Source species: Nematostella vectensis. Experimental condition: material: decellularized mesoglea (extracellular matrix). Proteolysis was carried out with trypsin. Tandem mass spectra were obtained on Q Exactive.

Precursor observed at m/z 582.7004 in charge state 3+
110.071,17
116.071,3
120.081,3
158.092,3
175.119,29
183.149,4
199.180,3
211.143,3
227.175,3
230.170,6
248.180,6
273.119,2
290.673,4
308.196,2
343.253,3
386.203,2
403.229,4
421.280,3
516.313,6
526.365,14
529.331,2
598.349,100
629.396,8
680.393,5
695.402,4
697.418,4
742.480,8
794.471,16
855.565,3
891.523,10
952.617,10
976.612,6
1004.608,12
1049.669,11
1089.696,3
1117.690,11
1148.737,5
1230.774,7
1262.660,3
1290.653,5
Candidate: (+229.16)-RPDVPPLLLILDR - near certain
Chemical formula: C78[13C]4H141N20[15N]O20
Calculated monoisotopic mass: 1745.0766 Da
Intensity explained: 83%
Protein match: Vacuolar protein sorting-associated protein 45 (NEMVEDRAFT_v1g229729, A7S9U5)
Taxon: Nematostella vectensis
Observed mass: 1745.079 Da
Annotated peaks: 598.349 [b3] | 175.119 [y1] | 794.471 [b5] | 1004.608 [b7] | 1049.669 [y9] | 1117.690 [b8] | 891.523 [b6] | 952.617 [y8] | 629.396 [y5] | 742.480 [y6] | 1230.774 [b9] | 516.313 [y4] | 230.170 [intact tag] | 976.612 [a7] | 1148.737 [y10] | 680.393 [b4-NH3] | 183.149 [internal PL-CO] | 290.673 [b3-H2O²⁺] | 697.418 [b4] | 403.229 [y3] | 855.565 [y7] | 158.092 [y1-NH3] | 1089.696 [a8] | 211.143 [internal PL] | 199.180 [internal LL-CO] | 227.175 [internal LL] | 421.280 [internal PPLL] | 273.119 [y2-NH3] | 308.196 [internal PPL] | 386.203 [y3-NH3]